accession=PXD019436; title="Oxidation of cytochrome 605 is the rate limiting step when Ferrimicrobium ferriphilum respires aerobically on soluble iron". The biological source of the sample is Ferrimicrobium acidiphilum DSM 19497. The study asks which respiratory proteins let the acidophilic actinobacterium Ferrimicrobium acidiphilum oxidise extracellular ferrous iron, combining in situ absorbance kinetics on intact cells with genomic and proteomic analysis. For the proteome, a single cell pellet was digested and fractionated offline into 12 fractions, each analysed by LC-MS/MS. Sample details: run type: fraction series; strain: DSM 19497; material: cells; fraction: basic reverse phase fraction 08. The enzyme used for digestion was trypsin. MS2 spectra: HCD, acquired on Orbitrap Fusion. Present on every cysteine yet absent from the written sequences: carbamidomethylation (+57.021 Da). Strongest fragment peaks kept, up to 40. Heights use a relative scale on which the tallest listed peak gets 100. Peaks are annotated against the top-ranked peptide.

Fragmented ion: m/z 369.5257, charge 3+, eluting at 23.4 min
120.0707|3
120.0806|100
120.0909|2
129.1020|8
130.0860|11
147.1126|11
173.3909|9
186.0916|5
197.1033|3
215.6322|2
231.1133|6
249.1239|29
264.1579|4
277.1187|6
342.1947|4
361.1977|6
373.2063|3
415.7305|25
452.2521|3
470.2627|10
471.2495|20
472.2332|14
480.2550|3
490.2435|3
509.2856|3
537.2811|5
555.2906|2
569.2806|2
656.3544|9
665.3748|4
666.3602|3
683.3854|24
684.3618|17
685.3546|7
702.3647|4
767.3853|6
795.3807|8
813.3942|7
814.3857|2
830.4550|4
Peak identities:
y1+: 147.1126
y3+: 373.2063
y4+: 470.2627
y6+: 683.3854
y6++: 342.1947
y7+: 830.4550
y7++: 415.7305
y8++: 480.2550
b2+: 277.1187
y1-H2O+: 129.1020
y1-NH3+: 130.0860
y4-H2O+: 452.2521
y6-H2O+: 665.3748
y6-NH3+: 666.3602
y8-H2O++: 471.2495
b7-NH3+: 814.3857
a2+: 249.1239
int FGR: 361.1977
int EFGR: 490.2435
immonium F: 120.0806
Leading candidate: FEFGRPPEK
Confidence in the match: 0.99
Molecular formula: C52H75N13O14; Monoisotopic mass: 1105.5556 Da; Explained intensity: 70%; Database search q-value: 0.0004; Protein match: site-specific DNA-methyltransferase (adenine-specific) (hsdM, A0A0D8FU30); Organism: Ferrimicrobium acidiphilum